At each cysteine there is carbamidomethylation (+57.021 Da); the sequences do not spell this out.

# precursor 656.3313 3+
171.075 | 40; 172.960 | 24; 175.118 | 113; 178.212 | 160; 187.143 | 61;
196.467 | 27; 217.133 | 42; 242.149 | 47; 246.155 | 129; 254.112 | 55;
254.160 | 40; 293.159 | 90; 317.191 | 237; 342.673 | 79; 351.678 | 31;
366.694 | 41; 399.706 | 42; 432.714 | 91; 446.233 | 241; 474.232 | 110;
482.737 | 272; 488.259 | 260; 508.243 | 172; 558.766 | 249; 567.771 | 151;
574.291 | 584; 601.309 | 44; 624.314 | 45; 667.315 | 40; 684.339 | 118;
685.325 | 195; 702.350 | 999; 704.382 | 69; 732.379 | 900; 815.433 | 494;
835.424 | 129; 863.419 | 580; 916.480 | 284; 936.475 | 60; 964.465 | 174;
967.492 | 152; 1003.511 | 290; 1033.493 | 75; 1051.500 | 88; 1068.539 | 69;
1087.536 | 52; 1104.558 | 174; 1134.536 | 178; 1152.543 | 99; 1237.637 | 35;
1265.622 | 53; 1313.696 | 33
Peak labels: y1 +R = 175.118, y2 +A = 246.155, y3 +A = 317.191, y4 +E = 446.233, y5 +Q = 574.291, y6 +Q = 702.350, y6++ = 351.678, y7 +L = 815.433, y8 +T = 916.480, y9 +S = 1003.511, y10 +T = 1104.558, b2 +RP = 254.160, b4 +YA = 488.259, b5++ +P = 293.159, b6 +F = 732.379, b6++ = 366.694, b7 +M = 863.419, b8 +T = 964.465, b8++ = 482.737, b9 +S = 1051.500, b10 +T = 1152.543, b11 +L = 1265.622, y6-H2O = 684.339, y6-NH3 = 685.325, y6-H2O++ = 342.673, y7-NH3++ = 399.706, y10-NH3 = 1087.536, b9-H2O = 1033.493, b10-H2O = 1134.536, b10-H2O++ = 567.771, b11-H2O++ = 624.314, a6 = 704.382, a7 = 835.424, a8 = 936.475, a11 = 1237.637, LQ internal = 242.149
Best match: RPYAPFMTSTLQQEAAR
Estimated confidence: 0.99
Calculated mass: 1965.9731 Da
Precursor error: -0.5 ppm
Explained intensity: 84%
Bond coverage: 14 of 16
Neutral mass: 1965.972 Da
Order not shown by the fragments: R1-P2, Y3-A4

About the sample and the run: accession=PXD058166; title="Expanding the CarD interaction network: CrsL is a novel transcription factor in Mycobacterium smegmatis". Organism of origin: Mycolicibacterium smegmatis. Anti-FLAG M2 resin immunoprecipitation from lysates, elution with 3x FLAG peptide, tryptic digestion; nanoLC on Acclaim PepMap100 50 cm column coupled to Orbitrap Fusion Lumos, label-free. Protease: trypsin. Which instrument and fragmentation? Orbitrap Fusion Lumos and HCD.